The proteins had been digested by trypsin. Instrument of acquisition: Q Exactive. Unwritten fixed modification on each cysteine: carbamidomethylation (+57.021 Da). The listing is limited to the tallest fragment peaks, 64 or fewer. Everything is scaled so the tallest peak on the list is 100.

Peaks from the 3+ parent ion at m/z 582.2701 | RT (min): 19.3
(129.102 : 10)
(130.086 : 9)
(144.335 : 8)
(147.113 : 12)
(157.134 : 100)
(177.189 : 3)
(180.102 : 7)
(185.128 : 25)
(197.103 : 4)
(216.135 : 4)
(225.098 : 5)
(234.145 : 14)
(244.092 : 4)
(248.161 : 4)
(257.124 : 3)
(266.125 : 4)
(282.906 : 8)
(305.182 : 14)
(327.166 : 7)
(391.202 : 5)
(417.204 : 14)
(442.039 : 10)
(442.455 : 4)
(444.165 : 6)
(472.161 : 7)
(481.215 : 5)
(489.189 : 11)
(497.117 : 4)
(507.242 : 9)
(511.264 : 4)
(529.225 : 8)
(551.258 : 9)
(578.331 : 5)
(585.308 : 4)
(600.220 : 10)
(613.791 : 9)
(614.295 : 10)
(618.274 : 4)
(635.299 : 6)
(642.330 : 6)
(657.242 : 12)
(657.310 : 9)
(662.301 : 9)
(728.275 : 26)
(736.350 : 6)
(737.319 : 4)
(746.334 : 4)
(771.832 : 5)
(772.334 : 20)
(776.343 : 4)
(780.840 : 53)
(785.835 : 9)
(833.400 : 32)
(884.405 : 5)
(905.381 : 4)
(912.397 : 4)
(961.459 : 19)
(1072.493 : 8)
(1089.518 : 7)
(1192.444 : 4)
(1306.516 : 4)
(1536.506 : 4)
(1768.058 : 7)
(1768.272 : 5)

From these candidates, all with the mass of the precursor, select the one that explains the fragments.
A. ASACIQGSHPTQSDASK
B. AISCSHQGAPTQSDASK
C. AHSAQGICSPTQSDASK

It is B, AISCSHQGAPTQSDASK. Matched b and y fragment ions: 9 for A, 16 for B and 9 for C.

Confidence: high, 99%
Peak labels:
  157.134 a2
  780.840 y15^2+
  833.400 y8
  185.128 b2
  961.459 y10
  234.145 y2
  305.182 y3
  417.204 y8^2+
  147.113 y1
  129.102 y1-H2O
  614.295 y12^2+ M+1
  657.310 y13^2+
  130.086 y1-NH3
  507.242 y5
  613.791 y12^2+
  1072.493 y11-NH3
  529.225 int(PTQSD)
  327.166 int(PTQ)
  1089.518 y11
  472.161 int(SCSH)
  635.299 y6
  736.350 y7
  225.098 int(SH)
  771.832 y15-H2O^2+
  884.405 a9
  618.274 y6-NH3
  197.103 int(SH-CO)
  266.125 int(HQ)
  912.397 b9
  737.319 y14^2+
  216.135 y2-H2O
  257.124 int(QGA)